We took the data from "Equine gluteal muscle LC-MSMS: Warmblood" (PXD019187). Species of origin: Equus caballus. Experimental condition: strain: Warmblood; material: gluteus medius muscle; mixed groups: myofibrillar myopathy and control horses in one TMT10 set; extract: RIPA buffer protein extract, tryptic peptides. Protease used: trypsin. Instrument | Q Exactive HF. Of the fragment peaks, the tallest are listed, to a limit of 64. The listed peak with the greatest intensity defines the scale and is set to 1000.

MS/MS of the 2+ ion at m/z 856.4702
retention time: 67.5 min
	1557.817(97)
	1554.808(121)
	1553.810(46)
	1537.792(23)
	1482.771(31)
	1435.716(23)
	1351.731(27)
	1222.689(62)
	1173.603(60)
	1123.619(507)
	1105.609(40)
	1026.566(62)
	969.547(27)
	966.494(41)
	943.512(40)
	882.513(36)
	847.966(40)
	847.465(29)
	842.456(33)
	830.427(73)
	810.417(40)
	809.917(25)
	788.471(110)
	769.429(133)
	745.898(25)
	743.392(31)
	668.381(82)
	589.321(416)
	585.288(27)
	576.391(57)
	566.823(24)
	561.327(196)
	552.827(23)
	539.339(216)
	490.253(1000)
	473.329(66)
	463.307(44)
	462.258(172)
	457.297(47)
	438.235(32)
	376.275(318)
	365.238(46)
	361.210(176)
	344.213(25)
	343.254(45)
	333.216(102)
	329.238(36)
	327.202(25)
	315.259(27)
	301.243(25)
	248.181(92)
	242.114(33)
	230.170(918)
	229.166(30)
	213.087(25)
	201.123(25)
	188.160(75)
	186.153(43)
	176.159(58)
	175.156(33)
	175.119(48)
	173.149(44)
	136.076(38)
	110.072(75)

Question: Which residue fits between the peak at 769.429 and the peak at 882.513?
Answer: Gap 113.084: leucine or isoleucine (L/I), residue mass 113.084.

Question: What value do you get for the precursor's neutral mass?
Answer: In daltons, 1710.926, from (m/z − 1.00728) × 2.

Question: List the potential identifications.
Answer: (tmt)-MEVPGSITEYK(tmt)
ID confidence: very high
Alternatives: none

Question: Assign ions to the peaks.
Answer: 136.076 [imm Y], 201.123 [internal-SI], 230.170 [intact tag], 242.114 [internal-PGS], 333.216 [a1+], 361.210 [b1+], 376.275 [y1+], 462.258 [a2+], 490.253 [b2+], 539.339 [y2+], 561.327 [a3+], 585.288 [internal-PGSITE], 589.321 [b3+], 668.381 [y3+], 743.392 [b5+], 769.429 [y4+], 830.427 [b6+], 847.465 [p-H2O++], 847.966 [p-H2O++ 13C], 882.513 [y5+], 943.512 [b7+], 969.547 [y6+], 1026.566 [y7+], 1105.609 [y8-H2O+], 1123.619 [y8+], 1173.603 [b9+], 1222.689 [y9+], 1351.731 [y10+]

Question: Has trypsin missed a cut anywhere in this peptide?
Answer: No.

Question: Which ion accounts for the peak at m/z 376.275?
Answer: m/z 376.275 is identified as y1+, representing the last residue (K), charge 1+.

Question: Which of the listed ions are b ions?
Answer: b1, b2, b3, b5, b6, b7 and b9.

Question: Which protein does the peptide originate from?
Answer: Mannose-6-phosphate isomerase (MPI, A0A9L0S621), residues 394 to 404 (other genes whose proteins hold it: 1).